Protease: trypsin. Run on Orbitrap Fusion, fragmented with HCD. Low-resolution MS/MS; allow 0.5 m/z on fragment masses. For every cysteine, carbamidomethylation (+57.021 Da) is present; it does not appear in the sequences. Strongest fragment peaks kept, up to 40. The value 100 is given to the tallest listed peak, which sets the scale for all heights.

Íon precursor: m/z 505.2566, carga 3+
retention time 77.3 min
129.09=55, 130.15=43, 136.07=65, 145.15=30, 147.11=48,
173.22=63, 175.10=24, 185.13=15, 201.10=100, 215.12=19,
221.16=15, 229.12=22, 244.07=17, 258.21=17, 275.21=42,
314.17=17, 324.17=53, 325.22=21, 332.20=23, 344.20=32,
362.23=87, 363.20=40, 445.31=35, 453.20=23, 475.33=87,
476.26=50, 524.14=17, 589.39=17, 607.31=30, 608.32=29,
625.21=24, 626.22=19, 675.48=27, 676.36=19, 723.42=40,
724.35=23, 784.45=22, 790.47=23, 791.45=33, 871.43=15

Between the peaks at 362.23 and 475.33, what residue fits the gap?
The gap is 113.10, which matches leucine or isoleucine (L/I), residue mass 113.08.

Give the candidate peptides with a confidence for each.
WHEATVDSLISGAK
How sure: confident

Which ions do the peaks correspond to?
{"y1-H2O": 129.09, "y1": 147.11, "y3-NH3": 258.21, "y3": 275.21, "b2": 324.17, "y4": 362.23, "y9++": 445.31, "b3": 453.20, "y5": 475.33, "b4": 524.14, "b5-H2O": 607.31, "b5": 625.21, "y7 or b13-H2O++": 675.48, "y8": 790.47}

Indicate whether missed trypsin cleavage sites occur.
Zero missed sites.

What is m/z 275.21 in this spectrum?
m/z 275.21 is identified as y3, representing the last 3 residues (GAK), charge 1+.

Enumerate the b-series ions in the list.
b2, b3, b4 and b5.

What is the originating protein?
6,7-dimethyl-8-ribityllumazine synthase (AB1Y20_005111, A0AB34J4E5), residues 54 to 67.